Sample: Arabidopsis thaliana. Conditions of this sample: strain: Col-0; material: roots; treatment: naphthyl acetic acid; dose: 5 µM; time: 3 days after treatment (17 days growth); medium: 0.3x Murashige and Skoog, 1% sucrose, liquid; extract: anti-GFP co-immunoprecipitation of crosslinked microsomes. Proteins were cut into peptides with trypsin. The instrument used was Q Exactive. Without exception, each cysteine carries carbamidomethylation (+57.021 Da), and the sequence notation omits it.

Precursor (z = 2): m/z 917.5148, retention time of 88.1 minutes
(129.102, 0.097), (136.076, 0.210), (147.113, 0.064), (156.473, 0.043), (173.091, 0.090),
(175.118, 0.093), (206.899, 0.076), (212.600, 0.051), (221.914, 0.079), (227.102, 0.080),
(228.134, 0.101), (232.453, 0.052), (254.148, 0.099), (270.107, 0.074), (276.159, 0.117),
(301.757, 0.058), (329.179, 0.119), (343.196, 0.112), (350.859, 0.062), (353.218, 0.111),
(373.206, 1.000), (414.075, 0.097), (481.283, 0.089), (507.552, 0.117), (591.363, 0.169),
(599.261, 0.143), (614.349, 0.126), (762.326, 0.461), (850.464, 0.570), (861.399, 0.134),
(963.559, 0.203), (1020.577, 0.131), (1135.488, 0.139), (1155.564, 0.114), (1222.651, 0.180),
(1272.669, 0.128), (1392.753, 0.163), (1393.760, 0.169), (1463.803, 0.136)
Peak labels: 147.113 = y1+ | 276.159 = y2+ | 373.206 = y3+ | 850.464 = y7+ | 963.559 = y8+ | 1222.651 = y10+ | 1392.753 = y12+ | 1463.803 = y13+ | 353.218 = b4-H2O+ | 481.283 = b6-H2O+ | 129.102 = a2+ | 173.091 = TA internal | 227.102 = PE internal | 343.196 = GITA internal | 1393.760 = y12+ M+1
Suggested sequence: VGITAGLCVLIQHVPEK
How sure: 99%
Other contenders: none found
Mods: only the fixed ones | Molecular formula: C82H140N22O23S | Calculated mass: 1833.0182 Da | Error: -1.7 ppm | Explained intensity: 53% | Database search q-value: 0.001 | Protein match: Allene oxide cyclase 3, chloroplastic (AOC3, Q9LS01) | Species: Arabidopsis thaliana